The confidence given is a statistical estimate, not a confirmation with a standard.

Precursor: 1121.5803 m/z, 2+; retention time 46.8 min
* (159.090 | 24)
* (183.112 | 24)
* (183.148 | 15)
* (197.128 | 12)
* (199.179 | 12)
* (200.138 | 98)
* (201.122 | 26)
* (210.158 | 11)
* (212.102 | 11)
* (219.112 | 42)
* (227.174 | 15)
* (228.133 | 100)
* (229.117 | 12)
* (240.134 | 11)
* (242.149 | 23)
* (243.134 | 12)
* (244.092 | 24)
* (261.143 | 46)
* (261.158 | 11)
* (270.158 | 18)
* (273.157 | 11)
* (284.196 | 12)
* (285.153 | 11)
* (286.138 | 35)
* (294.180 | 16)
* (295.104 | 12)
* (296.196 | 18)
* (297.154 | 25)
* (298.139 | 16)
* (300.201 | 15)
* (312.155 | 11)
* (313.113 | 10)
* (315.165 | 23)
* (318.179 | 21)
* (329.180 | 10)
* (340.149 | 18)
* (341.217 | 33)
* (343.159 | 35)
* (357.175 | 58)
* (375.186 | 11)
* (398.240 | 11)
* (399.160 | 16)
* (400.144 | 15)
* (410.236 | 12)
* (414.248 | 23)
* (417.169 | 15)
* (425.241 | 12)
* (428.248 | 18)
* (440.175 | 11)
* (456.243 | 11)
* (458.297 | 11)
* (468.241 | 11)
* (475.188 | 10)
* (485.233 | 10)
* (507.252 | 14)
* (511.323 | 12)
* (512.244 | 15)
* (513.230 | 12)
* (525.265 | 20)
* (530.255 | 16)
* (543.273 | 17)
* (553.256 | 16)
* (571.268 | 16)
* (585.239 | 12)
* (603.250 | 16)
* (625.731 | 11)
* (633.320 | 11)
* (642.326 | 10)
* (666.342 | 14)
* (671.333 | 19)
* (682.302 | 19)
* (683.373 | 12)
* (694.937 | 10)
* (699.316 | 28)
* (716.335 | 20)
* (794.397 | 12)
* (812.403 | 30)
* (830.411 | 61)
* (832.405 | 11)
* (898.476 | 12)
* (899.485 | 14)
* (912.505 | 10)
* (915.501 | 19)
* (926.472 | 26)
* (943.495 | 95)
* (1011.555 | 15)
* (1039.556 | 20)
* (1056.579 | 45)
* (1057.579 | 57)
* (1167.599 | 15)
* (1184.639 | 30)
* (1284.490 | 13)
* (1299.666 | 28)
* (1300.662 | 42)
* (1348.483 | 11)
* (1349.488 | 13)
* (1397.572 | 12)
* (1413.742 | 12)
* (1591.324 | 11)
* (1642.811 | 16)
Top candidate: KVWSNSGAIIQDLGDGILNLE
Match probability: 0.85
Could also be: none close
Bond coverage: 8 of 20; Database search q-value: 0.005; Protein: 3-hydroxyacyl-CoA dehydrogenase, NAD-binding (Fjoh_4753, A5FAL7); Position in protein: 476-496; Measured neutral mass: 2241.146 Da; Termini: one end was not made by the enzyme
Identified fragments:
159.09  imm(W)
210.16  b2-H2O
242.15  int(GAI)
243.13  y2-H2O
261.14  y2
284.20  int(GIL)
286.14  int(DLG)
329.18  int(SGAI)
341.22  int(ILN)
343.16  int(LGDG)
357.18  y3-H2O
375.19  y3
398.24  int(GILN)
414.25  b3
475.19  int(WSNS)
812.40  b8-H2O
830.41  b8
915.50  a9
926.47  b9-NH3
943.50  b9
1039.56  b10-NH3
1056.58  b10
1057.58  b10 13C
1184.64  b11
1299.67  b12
1300.66  b12 13C

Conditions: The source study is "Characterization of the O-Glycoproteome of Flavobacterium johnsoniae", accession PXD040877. The sample comes from Flavobacterium johnsoniae UW101. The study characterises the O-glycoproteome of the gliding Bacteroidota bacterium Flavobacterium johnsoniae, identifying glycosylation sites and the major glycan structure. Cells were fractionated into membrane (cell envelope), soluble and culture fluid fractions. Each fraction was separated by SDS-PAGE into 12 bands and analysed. The sample: strain: UW101; material: soluble fraction; extract: SDS-PAGE gel bands, trypsin digest. Protease for the digest: trypsin. Analysis was carried out on Orbitrap Fusion Lumos.